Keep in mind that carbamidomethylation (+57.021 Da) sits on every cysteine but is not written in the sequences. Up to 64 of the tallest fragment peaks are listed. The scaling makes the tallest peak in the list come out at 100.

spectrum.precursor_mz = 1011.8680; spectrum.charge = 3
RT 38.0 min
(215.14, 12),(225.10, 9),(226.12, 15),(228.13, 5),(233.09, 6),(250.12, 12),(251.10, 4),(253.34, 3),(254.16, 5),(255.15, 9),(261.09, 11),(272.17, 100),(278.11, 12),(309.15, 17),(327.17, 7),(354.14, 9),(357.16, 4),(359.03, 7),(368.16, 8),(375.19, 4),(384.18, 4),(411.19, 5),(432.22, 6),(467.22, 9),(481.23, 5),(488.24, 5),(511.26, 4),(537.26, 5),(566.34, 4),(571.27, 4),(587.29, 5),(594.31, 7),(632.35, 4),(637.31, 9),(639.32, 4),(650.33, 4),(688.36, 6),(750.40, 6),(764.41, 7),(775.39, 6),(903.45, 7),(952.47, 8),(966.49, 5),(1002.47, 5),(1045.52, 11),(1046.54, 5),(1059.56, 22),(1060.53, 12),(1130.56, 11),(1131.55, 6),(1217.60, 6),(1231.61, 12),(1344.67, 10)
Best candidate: unknown
Neutral mass: 3032.582 Da

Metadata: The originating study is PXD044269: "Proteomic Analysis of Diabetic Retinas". Sample origin: Mus musculus. Recorded for this sample: strain: C57BL/6J; material: retina; extract: global proteome (no glycan enrichment). The sample was digested using trypsin. Spectra were acquired by HCD fragmentation; the instrument was LTQ Orbitrap Velos.